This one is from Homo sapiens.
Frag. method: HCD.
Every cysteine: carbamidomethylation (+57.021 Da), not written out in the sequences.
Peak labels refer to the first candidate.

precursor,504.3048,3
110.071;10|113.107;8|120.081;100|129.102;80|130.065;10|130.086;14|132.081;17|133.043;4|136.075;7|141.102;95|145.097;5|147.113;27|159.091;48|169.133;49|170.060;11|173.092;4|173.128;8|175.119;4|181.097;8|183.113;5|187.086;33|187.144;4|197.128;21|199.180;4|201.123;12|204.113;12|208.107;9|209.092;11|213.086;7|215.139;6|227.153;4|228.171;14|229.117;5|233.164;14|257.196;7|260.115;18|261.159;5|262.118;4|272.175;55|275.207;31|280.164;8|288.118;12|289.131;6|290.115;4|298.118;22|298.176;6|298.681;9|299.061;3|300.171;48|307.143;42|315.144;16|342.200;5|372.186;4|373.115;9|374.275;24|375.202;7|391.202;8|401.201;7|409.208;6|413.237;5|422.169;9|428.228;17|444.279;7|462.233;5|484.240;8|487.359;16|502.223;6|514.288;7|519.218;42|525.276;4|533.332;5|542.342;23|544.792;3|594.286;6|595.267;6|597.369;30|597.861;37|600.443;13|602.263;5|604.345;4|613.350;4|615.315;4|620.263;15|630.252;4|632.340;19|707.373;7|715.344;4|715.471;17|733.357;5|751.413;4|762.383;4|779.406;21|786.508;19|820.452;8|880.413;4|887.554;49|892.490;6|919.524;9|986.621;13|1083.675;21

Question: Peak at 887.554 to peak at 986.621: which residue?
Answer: For a gap of 99.067, the match is valine (V), with residue mass 99.068.

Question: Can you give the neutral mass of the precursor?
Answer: The neutral mass is 1509.893 Da, from (m/z − 1.00728) × 3.

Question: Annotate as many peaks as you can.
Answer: y1 = 147.113 | y2 = 275.207 | y3 = 374.275 | y4 = 487.359 | y5 = 600.443 | y6 = 715.471 | y7 = 786.508 | y8 = 887.554 | y8^2 = 444.279 | y9 = 986.621 | y10 = 1083.675 | y10^2 = 542.342 | b2 = 300.171 | b3 = 428.228 | b4 = 525.276 | y1-18 = 129.102 | y1-17 = 130.086 | y2-18 = 257.196 | y10-18^2 = 533.332 | y11-18^2 = 597.369 | y11-17^2 = 597.861 | b7-17 = 779.406 | a2 = 272.175 | int. PVT-18 = 280.164 | int. TAD = 288.118 | int. PVT = 298.176 | int. DLI = 342.200 | int. TADL = 401.201 | int. ADLI = 413.237 | int. PVTAD = 484.240 | imm W = 159.091

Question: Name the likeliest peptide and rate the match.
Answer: LWQPVTADLIVKK
ID confidence: 99%

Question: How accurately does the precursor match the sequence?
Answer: Error +0.4 ppm vs. calculated m/z 504.3046.

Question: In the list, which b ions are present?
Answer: b2, b3 and b4.